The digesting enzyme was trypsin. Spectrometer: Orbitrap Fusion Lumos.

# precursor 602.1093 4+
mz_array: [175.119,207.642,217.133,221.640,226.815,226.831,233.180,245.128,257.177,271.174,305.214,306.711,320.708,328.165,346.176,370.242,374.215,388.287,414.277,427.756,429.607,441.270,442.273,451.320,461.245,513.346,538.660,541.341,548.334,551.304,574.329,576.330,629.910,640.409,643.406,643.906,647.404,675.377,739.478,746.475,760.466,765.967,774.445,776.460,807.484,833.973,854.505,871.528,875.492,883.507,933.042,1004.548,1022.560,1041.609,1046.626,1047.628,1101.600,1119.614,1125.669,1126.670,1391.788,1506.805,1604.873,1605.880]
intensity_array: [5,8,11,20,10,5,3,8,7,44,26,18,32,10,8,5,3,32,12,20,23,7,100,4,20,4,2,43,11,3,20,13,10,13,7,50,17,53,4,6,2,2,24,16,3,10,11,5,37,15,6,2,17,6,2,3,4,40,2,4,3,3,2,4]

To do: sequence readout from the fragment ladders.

Precursor (4+) at m/z 602.1093: neutral mass 2404.408 Da.

y series, C-terminal end first, starting from the mass of water plus a proton (19.018):
y1 175.119: +156.101 = R
y3 374.215: +199.096 = maybe A + Q; order not shown
y4 461.245: +87.030 = S
y5 574.329: +113.084 = L/I
y6 675.377: +101.048 = T
y7 774.445: +99.068 = V
y8 875.492: +101.047 = T
y9 1022.560: +147.068 = F
y10 1119.614: +97.054 = P
Delta (MH+ - last y): 1285.80 = a gap, left open

b ladder, read from the N-terminal end, beginning with a proton (1.007):
b1 442.273: +441.266 = H with the terminal +304.21
b2 541.341: +99.068 = V
b3 640.409: +99.068 = V
b4 739.478: +99.069 = V
b5 854.505: +115.027 = D

Between the cleavages of b 854.505 and y 1119.614, by the precursor mass: 432.30 = K(+304.21)

That gives (tmtpro)-HVVVDK(tmtpro)PFTVTLS[199.096]R; these steps do not settle the rest. Read L as L or I.

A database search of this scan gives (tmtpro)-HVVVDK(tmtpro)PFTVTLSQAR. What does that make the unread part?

199.096: QA, 199.096 by calculation
Its calculated mass is 2404.409 Da, and the precursor gives 2404.408.

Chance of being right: 0.99
Fragment matches: b(1) = 442.273; y(6) = 675.377; b(6)^2+ = 643.906; b(2)^2+ = 271.174; b(2) = 541.341; y(10) = 1119.614; y(8) = 875.492; b(3)^2+ = 320.708; whole tag = 305.214; y(7) = 774.445; b(6)^3+ = 429.607; y(4) = 461.245; b(1)^2+ = 221.640; b(5)^2+ = 427.756; y(5) = 574.329; VDK(tmtpro) internal = 647.404; y(9) = 1022.560; y(11)^2+ = 776.460; y(13)^2+ = 883.507; b(3) = 640.409; a(1) = 414.277; DK(tmtpro) internal = 548.334; PF-28 internal = 217.133; b(5) = 854.505; y(12)^2+ = 833.973; PFT-18 internal = 328.165; PF internal = 245.128; PFT internal = 346.176; VVDK(tmtpro) internal = 746.475; y(14)^2+ = 933.042; y(1) = 175.119; b(4)^2+ = 370.242; b(4) = 739.478; a(2) = 513.346; y(10)-18 = 1101.600; y(3) = 374.215; y(10)-18^2+ = 551.304; b(9)-18^2+ = 807.484; b(8)^2+ = 765.967; y(9)-18 = 1004.548